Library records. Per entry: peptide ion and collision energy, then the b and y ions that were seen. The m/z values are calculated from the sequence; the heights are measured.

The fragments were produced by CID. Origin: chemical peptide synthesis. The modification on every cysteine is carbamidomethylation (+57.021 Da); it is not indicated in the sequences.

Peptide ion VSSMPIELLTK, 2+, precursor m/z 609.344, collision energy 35
- 187.11 = 4 (b2)
- 248.16 = 2 (y2)
- 274.14 = 5 (b3)
- 358.73 = 7 (y6(2+))
- 361.24 = 3 (y3)
- 405.18 = 12 (b4)
- 407.26 = 18 (y7(2+))
- 472.78 = 3 (y8(2+))
- 474.33 = 4 (y4)
- 516.29 = 7 (y9(2+))
- 559.81 = 17 (y10(2+))
- 603.37 = 2 (y5)
- 716.46 = 2 (y6)
- 744.36 = 1 (b7)
- 813.51 = 100 (y7)
- 857.44 = 1 (b8)
- 944.55 = 8 (y8)
- 970.53 = 2 (b9)
- 1031.58 = 35 (y9)
- 1071.58 = 3 (b10)
- 1118.61 = 6 (y10)

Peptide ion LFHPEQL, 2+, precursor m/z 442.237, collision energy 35
- 132.10 = 10 (y1)
- 260.16 = 6 (y2)
- 261.16 = 4 (b2)
- 312.66 = 2 (b5(2+))
- 376.69 = 82 (b6(2+))
- 385.70 = 4 (y6(2+))
- 389.20 = 1 (y3)
- 398.22 = 45 (b3)
- 486.26 = 33 (y4)
- 623.31 = 7 (y5)
- 624.31 = 25 (b5)
- 752.37 = 100 (b6)
- 770.38 = 8 (y6)

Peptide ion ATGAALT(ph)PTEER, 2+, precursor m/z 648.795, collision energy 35
- 230.11 = 3 (b3)
- 301.15 = 10 (b4)
- 304.16 = 12 (y2)
- 372.19 = 12 (b5)
- 406.66 = 1 (y6(2+))
- 433.20 = 7 (y3)
- 463.20 = 4 (y7(2+))
- 485.27 = 22 (b6)
- 498.72 = 8 (y8(2+))
- 534.25 = 13 (y4)
- 562.75 = 24 (y10(2+))
- 613.28 = 14 (y11(2+))
- 631.30 = 100 (y5)
- 666.29 = 4 (b7)
- 812.32 = 59 (y6)
- 925.40 = 48 (y7)
- 993.43 = 4 (b10)
- 996.44 = 36 (y8)
- 1067.48 = 1 (y9)
- 1122.47 = 2 (b11)
- 1124.50 = 5 (y10)

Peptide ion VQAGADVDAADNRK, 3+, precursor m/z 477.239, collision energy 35
- 152.11 = 6 (y2(2+))
- 228.13 = 100 (b2)
- 299.17 = 24 (b3)
- 337.68 = 9 (y6(2+))
- 395.20 = 3 (y7(2+))
- 417.26 = 12 (y3)
- 427.23 = 1 (b5)
- 444.73 = 53 (y8(2+))
- 502.24 = 6 (y9(2+))
- 532.28 = 4 (y4)
- 537.76 = 4 (y10(2+))
- 542.26 = 4 (b6)
- 566.27 = 62 (y11(2+))
- 601.79 = 22 (y12(2+))
- 642.30 = 1 (b13(2+))
- 665.82 = 41 (y13(2+))
- 674.36 = 9 (y6)
- 756.35 = 4 (b8)
- 789.38 = 4 (y7)
- 888.45 = 2 (y8)
- 1013.45 = 2 (b11)

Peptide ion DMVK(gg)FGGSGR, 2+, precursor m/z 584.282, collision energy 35
- 175.12 = 2 (y1)
- 232.14 = 6 (y2)
- 247.07 = 41 (b2)
- 319.17 = 9 (y3)
- 346.14 = 17 (b3)
- 376.19 = 20 (y4)
- 411.71 = 43 (y7(2+))
- 433.22 = 90 (y5)
- 461.25 = 100 (y8(2+))
- 526.77 = 82 (y9(2+))
- 580.28 = 41 (y6)
- 735.35 = 29 (b5)
- 792.37 = 7 (b6)
- 822.42 = 78 (y7)
- 849.39 = 4 (b7)
- 921.49 = 14 (y8)
- 936.42 = 5 (b8)
- 993.45 = 2 (b9)

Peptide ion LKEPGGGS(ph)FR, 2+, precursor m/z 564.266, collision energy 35
- 175.12 = 2 (y1)
- 242.19 = 38 (b2)
- 322.19 = 18 (y2)
- 330.63 = 4 (y6(2+))
- 371.23 = 74 (b3)
- 379.16 = 2 (y7(2+))
- 403.68 = 1 (b8(2+))
- 443.68 = 6 (y8(2+))
- 468.28 = 4 (b4)
- 477.21 = 3 (b9(2+))
- 489.19 = 3 (y3)
- 507.72 = 11 (y9(2+))
- 525.30 = 2 (b5)
- 546.21 = 21 (y4)
- 582.32 = 2 (b6)
- 603.23 = 3 (y5)
- 639.35 = 1 (b7)
- 660.25 = 25 (y6)
- 757.30 = 100 (y7)
- 806.34 = 5 (b8)
- 886.35 = 14 (y8)
- 953.41 = 1 (b9)
- 1014.44 = 1 (y9)

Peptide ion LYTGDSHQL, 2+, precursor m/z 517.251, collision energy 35
- 277.15 = 31 (b2)
- 378.20 = 11 (b3)
- 379.18 = 6 (y7(2+))
- 451.70 = 14 (b8(2+))
- 460.71 = 9 (y8(2+))
- 484.25 = 11 (y4)
- 599.28 = 3 (y5)
- 656.30 = 20 (y6)
- 757.35 = 100 (y7)

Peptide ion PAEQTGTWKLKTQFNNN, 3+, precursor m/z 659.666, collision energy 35
- 247.10 = 8 (y2)
- 298.14 = 10 (b3)
- 361.15 = 4 (y3)
- 426.20 = 10 (b4)
- 489.75 = 1 (y8(2+))
- 500.25 = 3 (b9(2+))
- 508.22 = 16 (y4)
- 527.25 = 14 (b5)
- 553.80 = 5 (y9(2+))
- 556.79 = 18 (b10(2+))
- 584.27 = 15 (b6)
- 620.84 = 70 (b11(2+))
- 636.27 = 28 (y5)
- 646.84 = 8 (y10(2+))
- 671.36 = 9 (b12(2+))
- 685.32 = 10 (b7)
- 697.36 = 3 (y11(2+))
- 725.88 = 22 (y12(2+))
- 735.39 = 41 (b13(2+))
- 737.32 = 14 (y6)
- 776.40 = 11 (y13(2+))
- 808.93 = 27 (b14(2+))
- 840.43 = 23 (y14(2+))
- 865.42 = 51 (y7)
- 871.39 = 13 (b8)
- 904.95 = 91 (y15(2+))
- 922.97 = 100 (b16(2+))
- 940.47 = 49 (y16(2+))
- 978.50 = 14 (y8)
- 999.49 = 6 (b9)
- 1106.60 = 3 (y9)
- 1112.57 = 6 (b10)

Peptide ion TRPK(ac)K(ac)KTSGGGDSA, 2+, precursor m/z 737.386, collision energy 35
- 258.16 = 7 (b2)
- 463.18 = 4 (y6)
- 475.23 = 2 (y10(2+))
- 525.31 = 7 (b4)
- 534.81 = 1 (b9(2+))
- 550.21 = 5 (y7)
- 563.32 = 2 (b10(2+))
- 591.83 = 2 (b11(2+))
- 608.81 = 5 (y12(2+))
- 649.35 = 100 (b12(2+))
- 651.26 = 8 (y8)
- 686.86 = 1 (y13(2+))
- 692.86 = 11 (b13(2+))
- 695.42 = 10 (b5)
- 779.35 = 5 (y9)
- 823.51 = 19 (b6)
- 924.56 = 8 (b7)
- 949.46 = 5 (y10)
- 1011.59 = 4 (b8)
- 1068.62 = 4 (b9)
- 1125.64 = 1 (b10)
- 1216.62 = 15 (y12)

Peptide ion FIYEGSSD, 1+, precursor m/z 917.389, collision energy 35
- 261.16 = 1 (b2)
- 308.11 = 1 (y3)
- 365.13 = 3 (y4)
- 424.22 = 9 (b3)
- 494.17 = 39 (y5)
- 553.27 = 36 (b4)
- 610.29 = 27 (b5)
- 657.24 = 100 (y6)
- 697.32 = 49 (b6)
- 784.35 = 33 (b7)

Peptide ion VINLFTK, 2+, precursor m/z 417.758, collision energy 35
- 147.11 = 6 (y1)
- 213.16 = 18 (b2)
- 248.16 = 2 (y2)
- 311.68 = 4 (y5(2+))
- 327.20 = 36 (b3)
- 368.22 = 100 (y6(2+))
- 395.23 = 7 (y3)
- 508.31 = 7 (y4)
- 587.36 = 3 (b5)
- 622.36 = 68 (y5)
- 688.40 = 9 (b6)
- 735.44 = 6 (y6)

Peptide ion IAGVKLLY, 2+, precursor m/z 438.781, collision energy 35
- 182.08 = 22 (y1)
- 185.13 = 32 (b2)
- 242.15 = 2 (b3)
- 295.17 = 4 (y2)
- 341.22 = 5 (b4)
- 348.24 = 2 (b7(2+))
- 408.25 = 1 (y3)
- 536.34 = 11 (y4)
- 582.40 = 4 (b6)
- 635.41 = 2 (y5)
- 692.43 = 100 (y6)
- 695.48 = 43 (b7)
- 763.47 = 17 (y7)